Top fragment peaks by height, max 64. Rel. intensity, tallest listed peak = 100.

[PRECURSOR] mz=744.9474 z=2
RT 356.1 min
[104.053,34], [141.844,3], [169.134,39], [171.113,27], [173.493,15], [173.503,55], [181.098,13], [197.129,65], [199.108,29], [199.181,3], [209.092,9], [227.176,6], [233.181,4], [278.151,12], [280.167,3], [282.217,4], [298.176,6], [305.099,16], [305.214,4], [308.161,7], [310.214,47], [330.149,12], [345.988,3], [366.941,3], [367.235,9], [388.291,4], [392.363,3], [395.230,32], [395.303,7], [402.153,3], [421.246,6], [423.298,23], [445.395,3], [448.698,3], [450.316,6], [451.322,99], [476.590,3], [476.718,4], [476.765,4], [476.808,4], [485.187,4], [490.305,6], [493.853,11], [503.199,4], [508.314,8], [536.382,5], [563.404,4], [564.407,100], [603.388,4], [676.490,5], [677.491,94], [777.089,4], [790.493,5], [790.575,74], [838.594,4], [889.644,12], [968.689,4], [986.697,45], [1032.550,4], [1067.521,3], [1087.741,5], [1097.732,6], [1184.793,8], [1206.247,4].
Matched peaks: imm. M = 104.053, internal PV-CO = 169.134, internal PT-CO = 171.113, internal PT-H2O = 181.098, internal PV = 197.129, internal PT = 199.108, internal IL-CO = 199.181, internal IL = 227.176, internal TPV-H2O = 280.167, internal TPV = 298.176, b2 = 305.099, intact tag = 305.214, internal PVI = 310.214, internal MPT = 330.149, internal PTPV = 395.230, b3 = 402.153, internal PVIL = 423.298, y1 = 451.322, b4-H2O = 485.187, y6²⁺ = 493.853, b4 = 503.199, internal PTPVI = 508.314, internal PVILL = 536.382, y2 = 564.407, y3 = 677.491, y4 = 790.575, y5 = 889.644, y6 = 986.697, y7 = 1087.741, y8 = 1184.793
Best hit: (+42.01)-MMPTPVILLK(+304.21)
Probability: 99%
Modifications: acetylation on the N-terminus and a TMTpro tag on K10 | Formula: C63[13C]7H122N12[15N]2O16S2 | Error: +1.5 ppm | Explained intensity: 79% | Bond coverage: 8 of 9 | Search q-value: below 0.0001 | Source protein: T-complex protein 1 subunit eta (Cct7, P80313) | Protein's organism: Mus musculus

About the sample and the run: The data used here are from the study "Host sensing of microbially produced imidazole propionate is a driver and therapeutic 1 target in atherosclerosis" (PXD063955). The biological material was derived from Mus musculus. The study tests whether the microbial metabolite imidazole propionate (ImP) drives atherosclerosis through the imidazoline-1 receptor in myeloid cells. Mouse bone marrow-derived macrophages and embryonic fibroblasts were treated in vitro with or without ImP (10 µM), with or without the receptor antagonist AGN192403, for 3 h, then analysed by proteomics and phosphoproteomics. The proteins had been digested by trypsin. The instrument in this experiment was Orbitrap Fusion; ions were fragmented by HCD.